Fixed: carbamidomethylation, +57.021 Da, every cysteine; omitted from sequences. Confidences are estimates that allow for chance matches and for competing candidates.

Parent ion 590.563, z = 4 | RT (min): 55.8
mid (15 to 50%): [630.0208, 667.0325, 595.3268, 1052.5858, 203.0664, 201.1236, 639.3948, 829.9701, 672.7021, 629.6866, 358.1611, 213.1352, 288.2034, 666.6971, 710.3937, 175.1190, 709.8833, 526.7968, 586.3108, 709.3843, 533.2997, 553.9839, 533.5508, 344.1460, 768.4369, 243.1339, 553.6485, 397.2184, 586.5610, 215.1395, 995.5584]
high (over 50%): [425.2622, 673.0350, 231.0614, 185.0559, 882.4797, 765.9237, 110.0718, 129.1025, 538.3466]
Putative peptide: DDLEDIKLVEHGLNETIHIR (0.99)
PTMs: none; Molecular formula: C102H167N29O35; Backbone bonds with an ion: 16 of 19; Taxon: Homo sapiens; Neutral mass: 2358.223 Da; Residues whose order the peaks leave open: D5-I6, V9-E10
Labelled peaks: {"110.0718": "imm(H)", "175.1190": "y1", "203.0664": "a2", "213.1352": "y3++", "215.1395": "int(TI)", "231.0614": "b2", "243.1339": "int(LE)", "288.2034": "y2", "344.1460": "b3", "358.1611": "int(DLE)", "397.2184": "y10+++", "425.2622": "y3", "526.7968": "y9++", "538.3466": "y4", "553.6485": "y14+++", "553.9839": "y14+++ isotope", "586.3108": "prec-NH3++++", "586.5610": "prec-NH3++++ isotope", "595.3268": "y10++", "629.6866": "y16+++", "630.0208": "y16+++ isotope", "639.3948": "y5", "672.7021": "y17+++", "673.0350": "y17+++ isotope", "709.3843": "y12++", "709.8833": "y12++ isotope", "710.3937": "y18+++", "765.9237": "y13++", "768.4369": "y6", "829.9701": "y14++", "882.4797": "y7", "995.5584": "y8", "1052.5858": "y9"}

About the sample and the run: Species: Homo sapiens. The proteins were cleaved with trypsin. Fragmented using HCD.